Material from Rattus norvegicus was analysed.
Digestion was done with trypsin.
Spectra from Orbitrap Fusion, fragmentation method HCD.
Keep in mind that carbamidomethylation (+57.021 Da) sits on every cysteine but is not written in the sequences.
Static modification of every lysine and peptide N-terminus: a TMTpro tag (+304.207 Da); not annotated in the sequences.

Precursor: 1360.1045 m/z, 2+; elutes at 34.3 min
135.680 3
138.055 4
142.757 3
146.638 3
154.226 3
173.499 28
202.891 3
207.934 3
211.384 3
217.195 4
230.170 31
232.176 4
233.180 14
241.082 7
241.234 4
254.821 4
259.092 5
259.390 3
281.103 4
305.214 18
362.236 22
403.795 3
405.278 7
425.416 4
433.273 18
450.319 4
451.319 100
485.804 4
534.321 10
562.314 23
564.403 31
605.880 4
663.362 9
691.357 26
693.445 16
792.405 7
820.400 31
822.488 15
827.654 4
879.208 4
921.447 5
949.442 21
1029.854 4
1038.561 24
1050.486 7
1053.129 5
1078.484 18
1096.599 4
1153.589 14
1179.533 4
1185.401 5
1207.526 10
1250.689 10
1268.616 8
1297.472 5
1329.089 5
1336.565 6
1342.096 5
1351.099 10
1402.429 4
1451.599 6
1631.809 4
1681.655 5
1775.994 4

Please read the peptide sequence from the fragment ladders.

Precursor m/z 1360.1045 at 2+ works out to 2718.194 Da neutral mass.

y series, reading in from the C-terminus, initial value water plus a proton (19.018):
y1 451.319: +432.301 = K(+304.21)
y2 564.403: +113.084 = L/I
y3 693.445: +129.042 = E
y4 822.488: +129.043 = E
y6 1038.561: +216.073 = maybe D + T, or E + S; order not shown
y7 1153.589: +115.028 = D
y8 1268.616: +115.027 = D
Last y -> MH+ (whole peptide): 1450.59 = a gap that this step does not resolve

b series, read from the N-terminus, starting from a proton (1.007):
b1 362.236: +361.229 = G with the terminal +304.21
b2 433.273: +71.037 = A
b3 562.314: +129.041 = E
b4 691.357: +129.043 = E
b5 820.400: +129.043 = E
b6 949.442: +129.042 = E
b7 1078.484: +129.042 = E
b8 1207.526: +129.042 = E
b9 1336.565: +129.039 = E
b10 1451.599: +115.034 = D
b12 1681.655: +230.056 = a gap consistent with D + D

Sequence with mass gaps: GAEEEEEEEDDD<216.073>EELK. Read L as L or I.

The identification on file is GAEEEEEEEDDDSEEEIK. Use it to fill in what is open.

Gap 216.073 -> SE (216.075)
The peptide's calculated mass is 2718.201 Da.

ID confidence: 0.99
Matched peaks:
241.082	internal-EE-H2O
259.092	internal-EE
305.214	whole tag
362.236	b1
405.278	a2
433.273	b2
451.319	y1
534.321	a3
562.314	b3
564.403	y2
663.362	a4
691.357	b4
693.445	y3
792.405	a5
820.400	b5
822.488	y4
921.447	a6
949.442	b6
1038.561	y6
1050.486	a7
1078.484	b7
1153.589	y7
1179.533	a8
1207.526	b8
1268.616	y8
1336.565	b9
1351.099	precursor-H2O(2+)
1451.599	b10
1681.655	b12